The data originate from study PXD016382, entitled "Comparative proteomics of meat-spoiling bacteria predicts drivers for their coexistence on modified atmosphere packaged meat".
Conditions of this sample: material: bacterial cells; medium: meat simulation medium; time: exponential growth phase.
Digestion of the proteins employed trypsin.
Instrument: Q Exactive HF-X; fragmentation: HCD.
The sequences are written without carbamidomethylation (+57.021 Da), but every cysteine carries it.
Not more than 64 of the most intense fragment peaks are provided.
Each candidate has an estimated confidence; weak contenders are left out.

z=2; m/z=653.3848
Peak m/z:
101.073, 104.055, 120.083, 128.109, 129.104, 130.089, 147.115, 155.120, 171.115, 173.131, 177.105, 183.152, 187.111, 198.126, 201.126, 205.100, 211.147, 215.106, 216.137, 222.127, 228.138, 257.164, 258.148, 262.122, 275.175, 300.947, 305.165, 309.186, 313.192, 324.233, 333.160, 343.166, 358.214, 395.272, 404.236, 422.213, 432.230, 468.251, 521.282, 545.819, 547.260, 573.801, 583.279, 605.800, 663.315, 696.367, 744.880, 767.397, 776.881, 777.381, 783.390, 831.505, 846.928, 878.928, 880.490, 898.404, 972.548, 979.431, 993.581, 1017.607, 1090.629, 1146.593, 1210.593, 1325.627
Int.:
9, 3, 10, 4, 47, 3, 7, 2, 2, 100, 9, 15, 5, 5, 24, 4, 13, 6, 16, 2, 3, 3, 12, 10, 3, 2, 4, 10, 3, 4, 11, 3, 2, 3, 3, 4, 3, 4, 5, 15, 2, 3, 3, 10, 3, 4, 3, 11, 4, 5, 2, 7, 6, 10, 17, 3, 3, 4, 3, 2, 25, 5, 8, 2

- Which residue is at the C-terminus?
  K (lysine).

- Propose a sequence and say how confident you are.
  SKPIIALDFSSK
Match confidence: 99%

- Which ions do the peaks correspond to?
  F immonium at 120.083, y1-H2O at 129.104, y1-NH3 at 130.089, y1 at 147.115, b2-H2O at 198.126, b2 at 216.137, b3 at 313.192, PII internal at 324.233, PIIA internal at 395.272, y4 at 468.251, y10^2 at 545.819, y5 at 583.279, y6 at 696.367, y7 at 767.397, y8 at 880.490, y9 at 993.581, y10 at 1090.629
Looks chimeric with: TVGFGAVDPSKDFDVM[Oxidation]QK (3+, m/z 652.99): b2 at 201.126, b3 at 258.148, y2 at 275.175, y3 at 422.213, y4 at 521.282, y10 at 1210.593, y11 at 1325.627